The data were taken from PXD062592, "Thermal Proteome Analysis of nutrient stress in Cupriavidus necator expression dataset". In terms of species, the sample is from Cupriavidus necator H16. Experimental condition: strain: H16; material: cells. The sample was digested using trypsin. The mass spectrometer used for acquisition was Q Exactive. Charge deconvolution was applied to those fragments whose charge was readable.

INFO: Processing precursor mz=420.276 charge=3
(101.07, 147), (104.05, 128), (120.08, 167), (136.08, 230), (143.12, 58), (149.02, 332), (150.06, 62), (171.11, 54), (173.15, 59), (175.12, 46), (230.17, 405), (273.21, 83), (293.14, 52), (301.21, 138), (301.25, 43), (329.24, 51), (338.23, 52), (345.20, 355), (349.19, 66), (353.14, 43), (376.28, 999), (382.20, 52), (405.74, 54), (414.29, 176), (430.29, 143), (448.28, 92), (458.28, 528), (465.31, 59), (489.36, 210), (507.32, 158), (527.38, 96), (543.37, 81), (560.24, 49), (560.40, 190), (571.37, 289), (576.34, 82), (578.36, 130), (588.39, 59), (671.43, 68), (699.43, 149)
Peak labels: 376.28 (y1), 489.36 (y2), 560.40 (y3), 345.20 (b1), 458.28 (b2), 571.37 (b3), 699.43 (b4), 671.43 (y4-NH3), 430.29 (a2), 543.37 (a3), 101.07 (immonium Q), 230.17 (whole tag)
Top hit: (+229.16)-DLLQAIK(+229.16)
Conf.: high
Modifications: a TMT 6/10/11-plex tag on the N-terminus and a TMT 6/10/11-plex tag on K7; Molecular formula: C52[13C]8H105N11[15N]2O15; Bonds covered: 6 of 6; Protein match: DNA-binding transcriptional regulator NtrC (ntrC, Q0K993); Taxon: Cupriavidus necator; Precursor neutral mass: 1257.806 Da; Peptide ends: one end was not made by the enzyme; Order taken from the database: none